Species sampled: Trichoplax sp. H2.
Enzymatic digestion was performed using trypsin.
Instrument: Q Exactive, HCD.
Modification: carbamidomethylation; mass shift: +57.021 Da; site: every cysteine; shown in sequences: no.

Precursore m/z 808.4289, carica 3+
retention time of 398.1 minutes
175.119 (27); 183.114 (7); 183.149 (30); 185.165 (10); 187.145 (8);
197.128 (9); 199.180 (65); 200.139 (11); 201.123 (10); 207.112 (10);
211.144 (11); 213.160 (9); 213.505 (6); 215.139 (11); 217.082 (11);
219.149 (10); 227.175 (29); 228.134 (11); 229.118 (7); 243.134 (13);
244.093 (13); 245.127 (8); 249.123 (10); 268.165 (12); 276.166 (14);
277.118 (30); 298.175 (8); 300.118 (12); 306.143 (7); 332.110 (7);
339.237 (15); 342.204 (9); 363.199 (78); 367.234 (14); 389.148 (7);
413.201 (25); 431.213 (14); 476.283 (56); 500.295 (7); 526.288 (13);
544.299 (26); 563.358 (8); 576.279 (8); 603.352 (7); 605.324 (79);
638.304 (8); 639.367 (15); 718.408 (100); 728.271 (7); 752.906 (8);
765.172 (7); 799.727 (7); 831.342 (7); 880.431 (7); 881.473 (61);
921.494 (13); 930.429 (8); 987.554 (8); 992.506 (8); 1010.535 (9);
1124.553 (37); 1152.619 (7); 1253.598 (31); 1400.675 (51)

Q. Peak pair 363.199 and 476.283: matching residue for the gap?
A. Gap 113.084: leucine or isoleucine (L/I), residue mass 113.084.

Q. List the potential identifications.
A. IIDTTLGPLVFEDQYLELSTR
Estimated confidence: almost certain

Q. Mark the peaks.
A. 175.119 = y1, 183.114 = internal LS-H2O, 183.149 = internal PL-CO, 185.165 = internal LV-CO, 187.145 = internal TL-CO, 197.128 = internal TL-H2O, 199.180 = a2, 201.123 = internal LS, 211.144 = internal PL, 213.160 = internal LV, 215.139 = internal TL, 217.082 = internal DT, 227.175 = b2, 229.118 = internal ID, 243.134 = internal LE, 244.093 = internal DQ, 249.123 = internal FE-CO, 268.165 = internal LGP, 276.166 = y2, 277.118 = internal FE, 342.204 = b3, 363.199 = y3, 367.234 = internal GPLV, 431.213 = internal IDTT, 476.283 = y4, 526.288 = b5-H2O, 544.299 = b5, 605.324 = y5, 639.367 = b6-H2O, 718.408 = y6, 881.473 = y7, 992.506 = y8-NH3, 1124.553 = y9, 1253.598 = y10, 1400.675 = y11

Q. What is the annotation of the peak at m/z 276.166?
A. At m/z 276.166: y2, corresponding to the last 2 residues (TR), charge 1+.

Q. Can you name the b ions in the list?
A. b2, b3 and b5.

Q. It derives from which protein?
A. P-type domain-containing protein (TRIADDRAFT_37758, B3RWC2, Trichoplax adhaerens), residues 220 to 240.